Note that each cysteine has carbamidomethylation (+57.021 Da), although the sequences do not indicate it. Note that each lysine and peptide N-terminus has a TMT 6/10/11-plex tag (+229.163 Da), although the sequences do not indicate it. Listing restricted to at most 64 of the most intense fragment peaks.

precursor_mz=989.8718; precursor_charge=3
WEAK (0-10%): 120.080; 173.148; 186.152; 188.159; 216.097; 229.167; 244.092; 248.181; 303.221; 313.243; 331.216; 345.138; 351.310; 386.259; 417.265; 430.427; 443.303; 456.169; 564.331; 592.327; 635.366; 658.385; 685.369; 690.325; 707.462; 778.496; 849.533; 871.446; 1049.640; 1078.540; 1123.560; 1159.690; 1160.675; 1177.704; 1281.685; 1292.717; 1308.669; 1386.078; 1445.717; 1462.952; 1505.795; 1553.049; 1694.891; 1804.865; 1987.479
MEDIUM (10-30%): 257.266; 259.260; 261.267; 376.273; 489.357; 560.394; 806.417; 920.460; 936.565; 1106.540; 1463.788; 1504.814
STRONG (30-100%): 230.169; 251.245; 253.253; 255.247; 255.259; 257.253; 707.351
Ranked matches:
1. TNFDVNWKPDN(+0.98)QISAAFALK (very high, 98%)
Mods: deamidation on N11 | Mass error: -5.9 ppm | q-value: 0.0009 | Taxon: Mytilus galloprovincialis | Residues the ladder does not order: N2-F3, P9-D10
Assignments: 120.080 F immonium, 230.169 whole tag, 303.221 a1, 331.216 b1, 376.273 y1, 417.265 a2, 456.169 internal PDN(+0.98)Q, 489.357 y2, 560.394 y3, 564.331 a3, 592.327 b3, 658.385 internal NWK, 685.369 internal KPDN(+0.98), 690.325 b4-NH3, 707.351 b4, 707.462 y4, 778.496 y5, 806.417 b5, 849.533 y6, 920.460 b6, 936.565 y7, 1049.640 y8, 1078.540 a7, 1106.540 b7, 1159.690 y9-H2O, 1160.675 y9-NH3, 1177.704 y9, 1292.717 y10, 1463.788 b8, 1504.814 y12

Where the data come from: The biological source of the sample is Mytilus galloprovincialis. The sample: material: oocytes; multiplexed conditions: seawater control, DMSO 1.5 M, ethylene glycol 1.5 M, each cryoprotectant with flash freezing or monitored slow freezing; fraction: 7. The peptides result from digestion with trypsin. Data acquired on LTQ Orbitrap Elite.